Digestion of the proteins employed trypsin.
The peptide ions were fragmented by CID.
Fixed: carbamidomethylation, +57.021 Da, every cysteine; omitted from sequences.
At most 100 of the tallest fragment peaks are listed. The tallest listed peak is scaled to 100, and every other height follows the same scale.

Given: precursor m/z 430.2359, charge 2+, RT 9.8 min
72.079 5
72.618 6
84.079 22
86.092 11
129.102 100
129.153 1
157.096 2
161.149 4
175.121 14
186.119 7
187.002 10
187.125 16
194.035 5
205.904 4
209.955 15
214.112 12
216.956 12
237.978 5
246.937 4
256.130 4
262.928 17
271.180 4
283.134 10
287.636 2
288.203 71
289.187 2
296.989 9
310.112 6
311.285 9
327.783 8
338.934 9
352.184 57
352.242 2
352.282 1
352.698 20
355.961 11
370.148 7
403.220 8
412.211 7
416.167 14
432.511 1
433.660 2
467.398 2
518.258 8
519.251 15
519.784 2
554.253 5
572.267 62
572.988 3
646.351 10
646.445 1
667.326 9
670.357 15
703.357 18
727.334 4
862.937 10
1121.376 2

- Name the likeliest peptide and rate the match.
  GVGKDDIR (strong)

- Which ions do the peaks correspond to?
  * 72.079 = immonium V
* 129.102 = a2
* 157.096 = b2
* 175.121 = y1
* 271.180 = y2-NH3
* 288.203 = y2
* 352.184 = y6 2+
* 518.258 = y4
* 554.253 = b6-H2O
* 572.267 = b6
* 646.351 = y5